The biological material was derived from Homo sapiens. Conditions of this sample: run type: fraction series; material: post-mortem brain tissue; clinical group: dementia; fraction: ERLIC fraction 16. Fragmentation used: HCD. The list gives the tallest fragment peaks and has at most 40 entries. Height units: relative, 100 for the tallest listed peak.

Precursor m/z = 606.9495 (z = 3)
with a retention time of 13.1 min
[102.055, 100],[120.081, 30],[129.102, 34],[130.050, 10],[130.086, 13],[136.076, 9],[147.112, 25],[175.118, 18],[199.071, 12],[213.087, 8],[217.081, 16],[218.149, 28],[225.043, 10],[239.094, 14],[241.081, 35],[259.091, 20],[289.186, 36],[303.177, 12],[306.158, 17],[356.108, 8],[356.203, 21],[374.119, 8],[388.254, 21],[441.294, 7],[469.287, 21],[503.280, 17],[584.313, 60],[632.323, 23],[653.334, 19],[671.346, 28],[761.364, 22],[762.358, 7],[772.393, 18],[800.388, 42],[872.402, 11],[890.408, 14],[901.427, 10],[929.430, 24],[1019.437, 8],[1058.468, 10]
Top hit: RQALDSEEEEEDVAAK [very strong]
Chemical formula: C73H119N21O33; Bonds covered: 13 of 15; From protein: Reticulophagy regulator 2 (RETREG2, Q8NC44); Location: 380-395; Observed mass: 1817.827 Da; Residues the ladder does not order: R1-A3
Labelled peaks: 102.055 [imm E], 129.102 [y1-H2O], 130.086 [y1-NH3], 147.112 [y1], 199.071 [SE-H2O internal], 217.081 [SE internal], 218.149 [y2], 241.081 [EE-H2O internal], 259.091 [EE internal], 289.186 [y3], 356.108 [EED-H2O internal], 356.203 [b3], 374.119 [EED internal], 388.254 [y4], 441.294 [a4], 469.287 [b4], 503.280 [y5], 584.313 [b5], 632.323 [y6], 653.334 [b6-H2O], 671.346 [b6], 761.364 [y7], 772.393 [a7], 800.388 [b7], 872.402 [y8-H2O], 890.408 [y8], 929.430 [b8], 1058.468 [b9]